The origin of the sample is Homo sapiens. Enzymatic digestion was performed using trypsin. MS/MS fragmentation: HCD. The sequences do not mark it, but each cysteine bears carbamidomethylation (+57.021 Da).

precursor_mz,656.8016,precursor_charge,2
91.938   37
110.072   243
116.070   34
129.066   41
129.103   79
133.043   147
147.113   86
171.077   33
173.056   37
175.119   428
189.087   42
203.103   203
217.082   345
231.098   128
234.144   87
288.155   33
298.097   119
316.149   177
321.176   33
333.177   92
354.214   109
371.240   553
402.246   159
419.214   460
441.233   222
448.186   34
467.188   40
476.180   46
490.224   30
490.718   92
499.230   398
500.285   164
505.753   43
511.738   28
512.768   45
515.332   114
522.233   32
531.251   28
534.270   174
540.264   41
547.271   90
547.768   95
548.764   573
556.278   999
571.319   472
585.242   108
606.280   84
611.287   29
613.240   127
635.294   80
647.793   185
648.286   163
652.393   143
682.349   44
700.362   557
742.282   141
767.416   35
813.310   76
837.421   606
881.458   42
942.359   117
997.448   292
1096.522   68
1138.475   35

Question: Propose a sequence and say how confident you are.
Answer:
1. TDVCHEAEPVR (confidence 0.99)

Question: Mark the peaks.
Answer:
110.072 → Imm-H
133.043 → Imm-C(cam)
175.119 → y1
189.087 → a2
217.082 → b2
288.155 → a3
298.097 → internal-CH
316.149 → b3
354.214 → y3-NH3
371.240 → y3
419.214 → y7++
448.186 → a4
467.188 → internal-HEAE
476.180 → b4
490.224 → y8-H2O++
490.718 → y8-NH3++
499.230 → y8++
500.285 → y4
548.764 → y9++
571.319 → y5
585.242 → a5
606.280 → y10++
613.240 → b5
647.793 → p-H2O++
648.286 → p-NH3++
682.349 → y6-H2O
700.362 → y6
742.282 → b6
837.421 → y7
942.359 → b8
997.448 → y8
1096.522 → y9
1138.475 → b10

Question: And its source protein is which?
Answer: Zinc finger and BTB domain-containing protein 38 (ZBTB38, Q8NAP3), residues 206 to 216.

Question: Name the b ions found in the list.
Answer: b2, b3, b4, b5, b6, b8 and b10.